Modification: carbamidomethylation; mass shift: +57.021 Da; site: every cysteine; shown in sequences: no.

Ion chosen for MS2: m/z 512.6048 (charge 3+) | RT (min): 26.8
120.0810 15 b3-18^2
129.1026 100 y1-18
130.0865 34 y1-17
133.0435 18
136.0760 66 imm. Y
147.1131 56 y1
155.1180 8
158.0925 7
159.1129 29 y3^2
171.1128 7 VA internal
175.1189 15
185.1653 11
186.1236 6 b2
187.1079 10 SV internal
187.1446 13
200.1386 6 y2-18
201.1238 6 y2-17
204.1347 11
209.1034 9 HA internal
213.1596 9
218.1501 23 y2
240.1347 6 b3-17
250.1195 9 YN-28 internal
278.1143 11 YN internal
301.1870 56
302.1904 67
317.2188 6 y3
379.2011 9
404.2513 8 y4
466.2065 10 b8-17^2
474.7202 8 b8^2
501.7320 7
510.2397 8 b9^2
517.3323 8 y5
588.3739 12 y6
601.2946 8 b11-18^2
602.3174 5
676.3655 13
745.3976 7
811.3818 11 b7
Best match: KGAYNYNHALSVAK
Chance of being right: 99%
PTMs: none
Formula: C69H106N20O20
Mass error: +2.2 ppm
Share of listed intensity explained: 65%
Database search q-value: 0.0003
Stretches of unproven order: K1-G2, A3-N7

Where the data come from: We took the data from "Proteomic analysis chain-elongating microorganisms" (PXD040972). Sample details: organism: Clostridium kluyveri-dominated enrichment culture; material: cell pellet; medium: mineral medium. Enzyme used for proteolysis: trypsin. Fragment spectra were generated by HCD and measured on Q Exactive.